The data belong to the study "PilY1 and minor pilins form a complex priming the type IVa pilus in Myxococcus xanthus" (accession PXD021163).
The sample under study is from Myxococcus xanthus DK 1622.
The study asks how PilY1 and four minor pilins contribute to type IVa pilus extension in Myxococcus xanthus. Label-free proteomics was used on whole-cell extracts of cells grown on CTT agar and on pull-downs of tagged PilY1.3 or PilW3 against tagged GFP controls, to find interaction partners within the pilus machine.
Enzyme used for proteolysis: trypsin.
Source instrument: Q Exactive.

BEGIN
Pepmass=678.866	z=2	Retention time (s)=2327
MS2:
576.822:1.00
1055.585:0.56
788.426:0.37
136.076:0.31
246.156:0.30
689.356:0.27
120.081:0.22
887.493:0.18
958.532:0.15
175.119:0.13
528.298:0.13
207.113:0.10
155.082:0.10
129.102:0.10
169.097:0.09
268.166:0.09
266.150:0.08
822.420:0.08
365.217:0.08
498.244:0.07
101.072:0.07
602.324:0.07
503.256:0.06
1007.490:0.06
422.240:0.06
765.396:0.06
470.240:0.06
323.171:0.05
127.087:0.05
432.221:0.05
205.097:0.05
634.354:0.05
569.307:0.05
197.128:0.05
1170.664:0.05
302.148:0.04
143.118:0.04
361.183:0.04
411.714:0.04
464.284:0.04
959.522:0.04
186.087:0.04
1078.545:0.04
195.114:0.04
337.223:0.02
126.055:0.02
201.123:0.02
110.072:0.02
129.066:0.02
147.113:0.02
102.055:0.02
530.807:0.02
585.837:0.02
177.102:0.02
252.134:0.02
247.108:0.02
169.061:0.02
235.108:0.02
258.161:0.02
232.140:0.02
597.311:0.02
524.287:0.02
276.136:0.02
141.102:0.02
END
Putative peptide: FGPPAVVSVAGEAR
Est. probability: 99%
Modifications: none | Elemental formula: C61H97N17O18 | Backbone bonds with an ion: 11 of 13 | Organism: Myxococcus xanthus | Observed mass: 1355.717 Da
Peak annotations: 101.072 = int. AG-CO, 102.055 = imm. E, 120.081 = imm. F, 127.087 = int. GP-CO, 129.066 = int. AG, 141.102 = int. PA-CO, 155.082 = int. GP, 169.097 = int. PA, 175.119 = y1, 177.102 = a2, 195.114 = int. PP, 205.097 = b2, 246.156 = y2, 252.134 = int. GPP, 266.150 = int. PPA, 268.166 = int. PAV, 302.148 = b3, 323.171 = int. GPPA, 365.217 = int. PPAV, 432.221 = y4, 464.284 = int. PPAVV, 470.240 = b5, 503.256 = y5, 528.298 = y11 2+, 569.307 = b6, 576.822 = y12 2+, 602.324 = y6, 689.356 = y7, 788.426 = y8, 887.493 = y9, 958.532 = y10, 1055.585 = y11
Probable second peptide in the scan: AYGGGVFFQEGSNYGVAGQGPAVHDAR (4+), giving 235.108 = b2, 361.183 = y3, 498.244 = y4, 597.311 = y5, 765.396 = y7, 822.420 = y8, 1078.545 = y11